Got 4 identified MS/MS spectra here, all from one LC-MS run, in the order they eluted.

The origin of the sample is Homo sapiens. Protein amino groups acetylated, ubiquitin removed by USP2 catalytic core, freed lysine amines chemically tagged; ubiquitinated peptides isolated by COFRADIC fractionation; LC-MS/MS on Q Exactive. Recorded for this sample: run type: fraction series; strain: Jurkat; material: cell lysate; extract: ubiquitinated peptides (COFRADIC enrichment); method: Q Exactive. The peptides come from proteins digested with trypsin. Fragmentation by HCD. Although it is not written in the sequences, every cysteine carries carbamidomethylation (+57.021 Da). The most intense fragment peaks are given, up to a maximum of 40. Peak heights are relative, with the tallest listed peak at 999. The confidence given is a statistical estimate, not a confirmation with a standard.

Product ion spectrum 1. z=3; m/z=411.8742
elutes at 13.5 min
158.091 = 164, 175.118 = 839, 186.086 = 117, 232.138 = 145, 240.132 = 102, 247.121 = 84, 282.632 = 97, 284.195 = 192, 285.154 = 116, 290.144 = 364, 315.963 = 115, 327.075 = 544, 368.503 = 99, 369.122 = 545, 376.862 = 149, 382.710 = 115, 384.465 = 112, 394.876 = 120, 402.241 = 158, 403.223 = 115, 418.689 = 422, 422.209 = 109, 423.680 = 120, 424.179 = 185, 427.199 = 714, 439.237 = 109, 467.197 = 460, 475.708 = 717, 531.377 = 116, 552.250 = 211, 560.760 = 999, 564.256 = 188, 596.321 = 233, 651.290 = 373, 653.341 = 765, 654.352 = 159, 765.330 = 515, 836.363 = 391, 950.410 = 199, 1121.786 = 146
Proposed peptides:
1. [Acetyl]-IKNANSHHDR 95%
2. IK[Acetyl]NANSHHDR 5%
Calculated monoisotopic mass: 1232.6010 Da
Taxon: Homo sapiens
Neutral mass: 1232.601 Da
Fragment ions (top candidate): 158.09 (y1-NH3); 175.12 (y1); 186.09 (internal NA); 282.63 (y4++); 284.20 (b2); 290.14 (y2); 418.69 (y7++); 427.20 (y3); 467.20 (y8-NH3++); 475.71 (y8++); 564.26 (y4); 651.29 (y5); 765.33 (y6); 836.36 (y7); 950.41 (y8)

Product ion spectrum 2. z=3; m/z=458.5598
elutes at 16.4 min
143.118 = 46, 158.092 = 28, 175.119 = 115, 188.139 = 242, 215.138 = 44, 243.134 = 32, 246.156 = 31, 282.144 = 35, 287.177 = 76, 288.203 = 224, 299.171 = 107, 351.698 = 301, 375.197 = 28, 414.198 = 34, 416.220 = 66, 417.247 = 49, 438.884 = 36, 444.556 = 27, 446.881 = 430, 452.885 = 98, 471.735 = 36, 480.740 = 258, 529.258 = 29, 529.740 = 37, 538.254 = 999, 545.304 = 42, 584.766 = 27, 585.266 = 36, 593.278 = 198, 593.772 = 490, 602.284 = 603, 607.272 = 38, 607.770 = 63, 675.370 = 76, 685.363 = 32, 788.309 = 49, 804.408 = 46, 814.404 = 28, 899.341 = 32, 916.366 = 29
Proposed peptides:
1. [Acetyl]-KQDEEERELR 99%
Calculated monoisotopic mass: 1372.6583 Da
Taxon: Homo sapiens
Neutral mass: 1372.658 Da
Fragment ions: 143.12 (a1); 158.09 (y1-NH3); 175.12 (y1); 215.14 (internal EL-CO); 243.13 (internal EL); 282.14 (b2-NH3); 287.18 (y4++); 288.20 (y2); 299.17 (b2); 351.70 (y5++); 414.20 (b3); 416.22 (y6++); 417.25 (y3); 452.89 (prec-NH3+++); 471.74 (y7-H2O++); 480.74 (y7++); 529.74 (y8-NH3++); 538.25 (y8++); 593.28 (y9-H2O++); 593.77 (y9-NH3++); 602.28 (y9++); 685.36 (y5-NH3); 814.40 (y6-NH3)

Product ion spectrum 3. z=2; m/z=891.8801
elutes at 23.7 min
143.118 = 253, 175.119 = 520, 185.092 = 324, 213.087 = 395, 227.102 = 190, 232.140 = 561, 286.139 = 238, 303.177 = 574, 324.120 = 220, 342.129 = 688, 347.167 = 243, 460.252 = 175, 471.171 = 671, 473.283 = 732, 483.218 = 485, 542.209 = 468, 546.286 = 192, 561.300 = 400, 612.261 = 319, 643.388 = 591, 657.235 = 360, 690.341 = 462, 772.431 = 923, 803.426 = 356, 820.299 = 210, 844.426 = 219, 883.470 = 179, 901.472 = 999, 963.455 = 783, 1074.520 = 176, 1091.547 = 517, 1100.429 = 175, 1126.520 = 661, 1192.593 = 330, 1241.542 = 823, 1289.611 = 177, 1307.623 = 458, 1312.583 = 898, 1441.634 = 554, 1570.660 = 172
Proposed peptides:
1. DPEEADYCIQ[Deamidated]TLDGR 99%
Calculated monoisotopic mass: 1781.7414 Da
Taxon: Homo sapiens
Neutral mass: 1781.746 Da
Fragment ions: 175.12 (y1); 185.09 (a2); 213.09 (b2); 227.10 (internal PE); 232.14 (y2); 286.14 (internal LDG); 324.12 (b3-H2O); 342.13 (b3); 347.17 (y3); 460.25 (y4); 471.17 (b4); 542.21 (b5); 561.30 (y5); 657.24 (b6); 690.34 (y6); 803.43 (y7); 820.30 (b7); 963.46 (y8); 1126.52 (y9); 1241.54 (y10); 1312.58 (y11); 1441.63 (y12); 1570.66 (y13)

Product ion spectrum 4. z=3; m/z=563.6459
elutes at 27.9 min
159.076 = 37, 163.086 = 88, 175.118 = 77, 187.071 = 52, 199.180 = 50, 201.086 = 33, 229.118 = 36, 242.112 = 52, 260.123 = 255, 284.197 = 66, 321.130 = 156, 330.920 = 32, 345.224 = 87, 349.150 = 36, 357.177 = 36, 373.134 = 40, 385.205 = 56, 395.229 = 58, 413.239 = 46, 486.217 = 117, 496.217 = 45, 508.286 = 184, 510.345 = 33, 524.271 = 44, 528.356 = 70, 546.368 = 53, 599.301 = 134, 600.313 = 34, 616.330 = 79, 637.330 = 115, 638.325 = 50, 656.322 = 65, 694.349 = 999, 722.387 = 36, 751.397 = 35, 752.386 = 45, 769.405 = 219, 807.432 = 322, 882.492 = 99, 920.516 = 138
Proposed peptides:
1. LDQELK[Acetyl]LIGEYGLR 99%
Calculated monoisotopic mass: 1687.9145 Da
Taxon: Homo sapiens
Neutral mass: 1687.916 Da
Fragment ions: 159.08 (internal GE-CO); 175.12 (y1); 187.07 (internal GE); 229.12 (b2); 284.20 (internal LK[Acetyl]); 345.22 (y3); 357.18 (b3); 373.13 (internal DQE); 385.21 (b6++); 395.23 (internal ELK[Acetyl]-H2O); 413.24 (internal ELK[Acetyl]); 486.22 (b4); 508.29 (y4); 599.30 (b5); 637.33 (y5); 694.35 (y6); 722.39 (y12-NH3++); 751.40 (b6-H2O); 752.39 (b6-NH3); 769.41 (b6); 807.43 (y7); 882.49 (b7); 920.52 (y8)